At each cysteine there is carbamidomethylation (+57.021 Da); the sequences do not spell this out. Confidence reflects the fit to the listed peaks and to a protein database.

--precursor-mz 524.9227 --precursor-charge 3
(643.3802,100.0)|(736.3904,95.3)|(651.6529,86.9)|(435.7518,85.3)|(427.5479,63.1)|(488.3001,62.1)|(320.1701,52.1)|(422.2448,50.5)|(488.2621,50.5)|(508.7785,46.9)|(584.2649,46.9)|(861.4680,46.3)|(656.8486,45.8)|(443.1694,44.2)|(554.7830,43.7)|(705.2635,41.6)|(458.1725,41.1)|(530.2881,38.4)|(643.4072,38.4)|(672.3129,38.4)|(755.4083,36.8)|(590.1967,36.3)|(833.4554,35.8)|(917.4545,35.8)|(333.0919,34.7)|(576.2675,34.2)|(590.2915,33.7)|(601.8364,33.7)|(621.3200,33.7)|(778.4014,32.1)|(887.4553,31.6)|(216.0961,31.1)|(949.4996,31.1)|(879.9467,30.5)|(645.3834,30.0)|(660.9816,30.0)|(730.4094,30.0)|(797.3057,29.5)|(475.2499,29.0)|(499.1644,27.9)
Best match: MADCGGLPQISQPAK
ID confidence: 60%
Lower-ranked matches: anything else (40%)
Measured neutral mass: 1571.746 Da
Annotation: y5 = 530.2881, y6 = 643.3802, b7 = 705.2635

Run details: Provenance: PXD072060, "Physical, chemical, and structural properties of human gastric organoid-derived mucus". Species listed for the study: Homo sapiens and Sus scrofa domesticus. Mucus proteins digested with S-Trap; nanoLC on a μPAC column (water/80% acetonitrile, 0.1% formic acid, 95 min gradient) with a Vanquish Neo coupled to a timsTOF Pro in PASEF mode. Digestion enzyme: trypsin. The spectra were recorded on Bruker Daltonics timsTOF series.